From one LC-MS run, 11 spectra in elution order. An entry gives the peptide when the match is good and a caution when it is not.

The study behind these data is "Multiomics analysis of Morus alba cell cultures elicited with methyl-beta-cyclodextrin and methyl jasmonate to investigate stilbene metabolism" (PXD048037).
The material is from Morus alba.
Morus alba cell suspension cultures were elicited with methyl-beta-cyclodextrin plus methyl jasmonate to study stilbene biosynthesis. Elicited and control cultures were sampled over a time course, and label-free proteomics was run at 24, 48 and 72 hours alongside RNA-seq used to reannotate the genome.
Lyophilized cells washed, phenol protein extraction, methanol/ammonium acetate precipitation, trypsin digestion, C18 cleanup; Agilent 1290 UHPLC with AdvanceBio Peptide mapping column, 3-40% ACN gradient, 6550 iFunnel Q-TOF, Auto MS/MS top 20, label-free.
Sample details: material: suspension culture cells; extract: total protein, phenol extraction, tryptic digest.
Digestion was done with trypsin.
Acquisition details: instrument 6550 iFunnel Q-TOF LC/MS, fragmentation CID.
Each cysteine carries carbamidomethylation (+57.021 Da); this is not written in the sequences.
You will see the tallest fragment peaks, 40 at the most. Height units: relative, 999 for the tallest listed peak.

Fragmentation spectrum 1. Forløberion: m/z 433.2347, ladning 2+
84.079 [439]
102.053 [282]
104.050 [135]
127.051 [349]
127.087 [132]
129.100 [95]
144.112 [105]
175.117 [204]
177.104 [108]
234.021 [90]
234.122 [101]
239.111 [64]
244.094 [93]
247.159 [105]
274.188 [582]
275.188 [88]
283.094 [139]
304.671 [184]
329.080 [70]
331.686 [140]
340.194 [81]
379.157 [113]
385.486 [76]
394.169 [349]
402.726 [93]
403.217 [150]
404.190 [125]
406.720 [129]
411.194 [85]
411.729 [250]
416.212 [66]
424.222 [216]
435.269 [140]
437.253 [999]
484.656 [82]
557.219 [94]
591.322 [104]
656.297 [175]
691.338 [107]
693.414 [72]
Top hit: EGAK(+43.01)YVR
Chance of being right: 75%
Alternatives: (+43.01)-EGAKYVR, probability 10%; something else, probability 15%
Same sequence; the site is what is uncertain.
Labelled peaks for the leading candidate: 102.053 is a1, 175.117 is y1, 274.188 is y2, 331.686 is y5-NH3++, 340.194 is y5++, 411.194 is b4-H2O, 424.222 is p-H2O++, 437.253 is y3, 591.322 is y4-NH3, 691.338 is b6

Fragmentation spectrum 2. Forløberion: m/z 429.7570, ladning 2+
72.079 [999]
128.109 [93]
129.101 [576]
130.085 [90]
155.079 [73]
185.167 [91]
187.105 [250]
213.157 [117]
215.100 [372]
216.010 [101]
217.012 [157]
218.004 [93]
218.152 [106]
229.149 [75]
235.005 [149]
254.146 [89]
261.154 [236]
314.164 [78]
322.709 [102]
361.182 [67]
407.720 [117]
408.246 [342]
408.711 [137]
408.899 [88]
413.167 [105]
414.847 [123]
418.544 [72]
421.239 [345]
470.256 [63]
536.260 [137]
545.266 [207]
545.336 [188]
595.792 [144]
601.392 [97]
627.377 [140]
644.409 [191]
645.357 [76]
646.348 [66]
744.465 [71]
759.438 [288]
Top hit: VDVK(+43.01)LNK
Chance of being right: 85%
Alternatives: something else, probability 15%
Intensity explained: 55%
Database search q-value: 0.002
Order not fixed by the main ion series: K4-L5, N6-K7
Labelled peaks: 72.079 is imm V, 129.101 is y1-H2O, 130.085 is y1-NH3, 187.105 is a2, 215.100 is b2, 261.154 is y2, 322.709 is y5++, 421.239 is p-NH3++, 545.336 is y4, 627.377 is y5-NH3, 644.409 is y5, 759.438 is y6

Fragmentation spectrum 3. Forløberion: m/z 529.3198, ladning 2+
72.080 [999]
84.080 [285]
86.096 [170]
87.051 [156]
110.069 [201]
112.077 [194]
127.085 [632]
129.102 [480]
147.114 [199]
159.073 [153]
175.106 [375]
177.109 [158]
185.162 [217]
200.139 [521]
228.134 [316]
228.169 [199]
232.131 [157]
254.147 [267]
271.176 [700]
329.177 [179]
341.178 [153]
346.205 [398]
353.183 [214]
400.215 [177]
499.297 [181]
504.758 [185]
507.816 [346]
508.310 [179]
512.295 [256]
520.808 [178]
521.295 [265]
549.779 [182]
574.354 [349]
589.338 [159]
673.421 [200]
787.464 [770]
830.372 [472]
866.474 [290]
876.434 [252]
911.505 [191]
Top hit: VK(+43.01)NVGASLVK
Chance of being right: 40%
Alternatives: something else, probability 60%
Labelled peaks: 72.080 is imm V, 84.080 is imm K-NH3, 86.096 is imm L/I, 129.102 is y1-H2O, 147.114 is y1, 228.134 is VGA internal, 228.169 is y2-H2O, 254.147 is b2-NH3, 271.176 is b2, 520.808 is p-NH3++, 574.354 is y6, 673.421 is y7, 787.464 is y8

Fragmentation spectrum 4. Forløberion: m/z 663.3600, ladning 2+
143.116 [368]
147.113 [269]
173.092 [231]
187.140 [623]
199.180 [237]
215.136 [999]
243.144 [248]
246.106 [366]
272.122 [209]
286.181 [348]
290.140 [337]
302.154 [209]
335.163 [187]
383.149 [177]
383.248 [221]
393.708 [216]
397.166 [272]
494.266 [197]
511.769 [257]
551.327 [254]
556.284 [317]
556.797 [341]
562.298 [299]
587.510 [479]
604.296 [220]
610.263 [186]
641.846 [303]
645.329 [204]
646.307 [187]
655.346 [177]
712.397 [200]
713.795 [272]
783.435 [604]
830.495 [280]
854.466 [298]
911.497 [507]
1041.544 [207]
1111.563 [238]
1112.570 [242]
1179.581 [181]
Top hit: TLAEGAAESLHVK
Chance of being right: 99%
Alternatives: none
Intensity explained: 44%
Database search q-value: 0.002
Order not fixed by the main ion series: T1-L2, E8-V12
Labelled peaks: 147.113 is y1, 187.140 is a2, 215.136 is b2, 272.122 is AAE internal, 286.181 is b3, 511.769 is y10-H2O++, 556.284 is y11++, 712.397 is y6, 783.435 is y7, 854.466 is y8, 911.497 is y9, 1111.563 is y11, 1112.570 is y11 13C, 1179.581 is b12

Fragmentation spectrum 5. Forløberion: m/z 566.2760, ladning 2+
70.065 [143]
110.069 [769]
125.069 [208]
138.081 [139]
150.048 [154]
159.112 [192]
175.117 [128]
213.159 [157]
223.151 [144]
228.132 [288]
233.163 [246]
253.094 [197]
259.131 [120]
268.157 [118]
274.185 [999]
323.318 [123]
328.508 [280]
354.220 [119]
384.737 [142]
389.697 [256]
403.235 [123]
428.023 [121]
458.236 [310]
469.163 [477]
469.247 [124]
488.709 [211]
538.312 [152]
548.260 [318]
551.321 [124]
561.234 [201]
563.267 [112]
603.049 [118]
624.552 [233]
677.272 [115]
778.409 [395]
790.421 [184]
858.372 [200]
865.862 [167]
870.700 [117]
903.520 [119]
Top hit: (+27.99)-STHDLFEVR
Chance of being right: 55%
Alternatives: S(+27.99)THDLFEVR, probability 20%; ST(+27.99)HDLFEVR, probability 10%
Same sequence; the site is what is uncertain.
Labelled peaks for the leading candidate: 110.069 is imm H, 175.117 is y1, 274.185 is y2, 403.235 is y3, 458.236 is y7++, 469.163 is b4, 778.409 is y6, 858.372 is b7

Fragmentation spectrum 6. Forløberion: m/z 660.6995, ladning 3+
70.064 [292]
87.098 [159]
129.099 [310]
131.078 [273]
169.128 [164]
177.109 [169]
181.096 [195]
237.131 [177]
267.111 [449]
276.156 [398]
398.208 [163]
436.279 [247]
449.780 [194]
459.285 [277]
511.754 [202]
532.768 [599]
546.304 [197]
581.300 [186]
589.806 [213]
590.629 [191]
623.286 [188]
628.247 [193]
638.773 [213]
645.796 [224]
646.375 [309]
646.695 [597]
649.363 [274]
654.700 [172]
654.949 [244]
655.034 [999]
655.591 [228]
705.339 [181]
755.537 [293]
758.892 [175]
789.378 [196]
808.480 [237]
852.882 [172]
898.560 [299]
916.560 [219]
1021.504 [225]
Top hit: unknown

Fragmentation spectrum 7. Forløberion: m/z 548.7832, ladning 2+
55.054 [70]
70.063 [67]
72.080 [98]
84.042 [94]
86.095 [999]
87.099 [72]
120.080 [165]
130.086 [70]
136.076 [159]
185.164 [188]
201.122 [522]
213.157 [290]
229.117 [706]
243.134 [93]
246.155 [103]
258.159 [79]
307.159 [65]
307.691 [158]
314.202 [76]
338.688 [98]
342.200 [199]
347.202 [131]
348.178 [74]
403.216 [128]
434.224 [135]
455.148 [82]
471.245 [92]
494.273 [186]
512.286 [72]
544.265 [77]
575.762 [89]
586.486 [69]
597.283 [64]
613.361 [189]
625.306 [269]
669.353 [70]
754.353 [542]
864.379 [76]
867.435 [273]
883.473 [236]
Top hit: DLIEMFTAR via the M+1 peak
Chance of being right: 99%
Alternatives: none
Intensity explained: 63%
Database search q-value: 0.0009
Order not fixed by the main ion series: D1-L2, A8-R9
Labelled peaks: 86.095 is imm L/I, 87.099 is imm L/I 13C, 120.080 is imm F, 201.122 is a2, 229.117 is b2, 243.134 is IE internal, 246.155 is y2, 314.202 is a3, 342.200 is b3, 347.202 is y3, 434.224 is y7++, 471.245 is b4, 494.273 is y4, 625.306 is y5, 754.353 is y6, 867.435 is y7

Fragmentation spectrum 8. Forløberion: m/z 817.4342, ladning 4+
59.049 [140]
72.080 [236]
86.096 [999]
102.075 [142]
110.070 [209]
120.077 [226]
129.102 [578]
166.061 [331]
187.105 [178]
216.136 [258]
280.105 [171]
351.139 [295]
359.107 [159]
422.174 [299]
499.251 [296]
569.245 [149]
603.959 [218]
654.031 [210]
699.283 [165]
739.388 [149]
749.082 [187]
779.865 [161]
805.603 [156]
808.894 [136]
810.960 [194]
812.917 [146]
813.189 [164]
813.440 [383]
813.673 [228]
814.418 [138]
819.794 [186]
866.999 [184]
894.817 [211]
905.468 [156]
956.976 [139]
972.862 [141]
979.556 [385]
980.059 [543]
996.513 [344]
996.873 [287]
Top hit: unidentified

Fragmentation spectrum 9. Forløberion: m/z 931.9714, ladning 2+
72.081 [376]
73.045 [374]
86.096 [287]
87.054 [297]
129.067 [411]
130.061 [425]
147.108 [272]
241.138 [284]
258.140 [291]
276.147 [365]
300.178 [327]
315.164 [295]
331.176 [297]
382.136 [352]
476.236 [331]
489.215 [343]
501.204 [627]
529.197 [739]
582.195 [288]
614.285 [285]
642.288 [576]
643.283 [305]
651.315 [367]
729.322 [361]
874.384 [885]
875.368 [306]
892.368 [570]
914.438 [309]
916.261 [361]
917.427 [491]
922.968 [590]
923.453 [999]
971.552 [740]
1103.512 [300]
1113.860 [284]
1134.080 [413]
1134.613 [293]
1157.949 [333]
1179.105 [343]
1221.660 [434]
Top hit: (+27.99)-HSEFISYPISLWVEK
Chance of being right: 30%
Alternatives: HS(+27.99)EFISYPISLWVEK, probability 10%; something else, probability 60%
Same sequence; the site is what is uncertain.
Labelled peaks for the leading candidate: 72.081 is imm V, 86.096 is imm L/I, 258.140 is y2-H2O, 382.136 is b3, 529.197 is b4, 642.288 is b5, 729.322 is b6, 874.384 is b7-H2O, 892.368 is b7, 922.968 is p-H2O++, 923.453 is p-NH3++, 971.552 is y8, 1134.613 is y9, 1221.660 is y10

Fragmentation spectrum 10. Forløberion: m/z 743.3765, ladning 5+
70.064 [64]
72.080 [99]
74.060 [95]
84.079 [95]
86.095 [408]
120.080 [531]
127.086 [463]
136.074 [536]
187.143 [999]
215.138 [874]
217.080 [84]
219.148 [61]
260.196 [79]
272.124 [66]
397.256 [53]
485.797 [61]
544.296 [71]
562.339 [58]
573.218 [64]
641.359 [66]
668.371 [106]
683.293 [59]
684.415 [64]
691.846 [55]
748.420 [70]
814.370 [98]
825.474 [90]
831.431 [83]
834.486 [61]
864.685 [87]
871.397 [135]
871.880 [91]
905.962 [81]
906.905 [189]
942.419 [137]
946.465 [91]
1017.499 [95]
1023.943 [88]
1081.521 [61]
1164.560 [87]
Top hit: TLLTDPIFRPLVEK(+43.01)YAADEDAFFADYAEAHLK
Chance of being right: 90%
Alternatives: none
Intensity explained: 79%
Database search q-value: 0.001
Order not fixed by the main ion series: T1-L2, L3-D5, I7-E13, D18-D20, A21-F22, A27-A29
Labelled peaks: 70.064 is imm P, 72.080 is imm V, 74.060 is y1++, 86.095 is imm L/I, 120.080 is imm F, 136.074 is imm Y, 187.143 is a2, 215.138 is b2, 217.080 is TD internal, 260.196 is y2, 272.124 is AEA internal, 397.256 is y3, 544.296 is b5, 641.359 is b6, 668.371 is y6, 691.846 is y12++, 748.420 is b13++, 825.474 is b14-NH3++, 831.431 is y7, 871.397 is y15++, 906.905 is y16++, 942.419 is y17++, 946.465 is y8, 1017.499 is y9, 1023.943 is y18++, 1164.560 is y10

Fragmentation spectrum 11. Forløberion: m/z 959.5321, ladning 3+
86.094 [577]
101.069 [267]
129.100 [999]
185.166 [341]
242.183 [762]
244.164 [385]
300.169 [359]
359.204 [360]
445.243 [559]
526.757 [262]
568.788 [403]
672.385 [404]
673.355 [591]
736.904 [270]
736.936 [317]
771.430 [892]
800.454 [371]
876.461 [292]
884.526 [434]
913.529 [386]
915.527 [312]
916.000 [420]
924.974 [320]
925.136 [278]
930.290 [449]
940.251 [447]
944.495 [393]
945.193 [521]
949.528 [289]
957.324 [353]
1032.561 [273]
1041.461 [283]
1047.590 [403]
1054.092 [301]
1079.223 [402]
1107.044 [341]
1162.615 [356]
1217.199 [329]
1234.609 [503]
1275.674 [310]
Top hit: FLK(+43.01)PSVAGFLLQKELDYLVGAVSNPK
Chance of being right: 25%
Alternatives: something else, probability 75%
Labelled peaks: 244.164 is y2, 445.243 is y4, 736.936 is b13++, 771.430 is y8, 884.526 is y9, 915.527 is b16++, 1047.590 is y10, 1162.615 is y11